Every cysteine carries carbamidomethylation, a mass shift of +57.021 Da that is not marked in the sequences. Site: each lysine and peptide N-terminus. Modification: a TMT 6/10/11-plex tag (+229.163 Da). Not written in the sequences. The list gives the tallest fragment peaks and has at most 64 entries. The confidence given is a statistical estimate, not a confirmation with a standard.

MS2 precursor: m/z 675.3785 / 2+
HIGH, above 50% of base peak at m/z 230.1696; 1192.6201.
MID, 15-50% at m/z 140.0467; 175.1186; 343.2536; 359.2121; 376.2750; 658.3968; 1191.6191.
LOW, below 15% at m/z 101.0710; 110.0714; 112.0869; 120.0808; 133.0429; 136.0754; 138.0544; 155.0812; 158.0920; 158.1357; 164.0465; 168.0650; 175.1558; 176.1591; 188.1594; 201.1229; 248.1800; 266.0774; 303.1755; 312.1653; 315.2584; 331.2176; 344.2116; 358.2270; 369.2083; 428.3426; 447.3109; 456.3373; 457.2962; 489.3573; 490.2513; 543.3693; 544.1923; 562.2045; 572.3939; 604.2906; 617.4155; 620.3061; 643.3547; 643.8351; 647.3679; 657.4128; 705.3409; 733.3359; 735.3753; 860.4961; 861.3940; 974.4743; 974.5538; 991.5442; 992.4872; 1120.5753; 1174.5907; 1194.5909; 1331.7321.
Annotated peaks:
- y1 +K, 376.2750
- y2 +L, 489.3573
- y3 +Q, 617.4155
- y5 +NE, 860.4961
- y6 +M, 991.5442
- b1 +E, 359.2121
- b2 +M, 490.2513
- b3 +N, 604.2906
- b4 +E, 733.3359
- b5 +Q, 861.3940
- b6 +L, 974.4743
- a1, 331.2176
- a4, 705.3409
- Imm-Q, 101.0710
- tag ion, 230.1696
Interpretation: EMNEQLK
P(correct): 99%
Precursor mass error: -0.1 ppm; Explained intensity: 36%; Backbone bonds with an ion: 6 of 6; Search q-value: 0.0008; Protein: Meckelin (NEMVEDRAFT_v1g120147, A7SJ35); Residues: 793-799; Neutral mass: 1348.742 Da; Residues the ladder does not order: none

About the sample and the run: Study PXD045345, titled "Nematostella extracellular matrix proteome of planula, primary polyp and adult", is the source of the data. The biological material was derived from Nematostella vectensis. Experimental condition: material: decellularized mesoglea (extracellular matrix). Digestion of the proteins employed trypsin. Spectra from Q Exactive.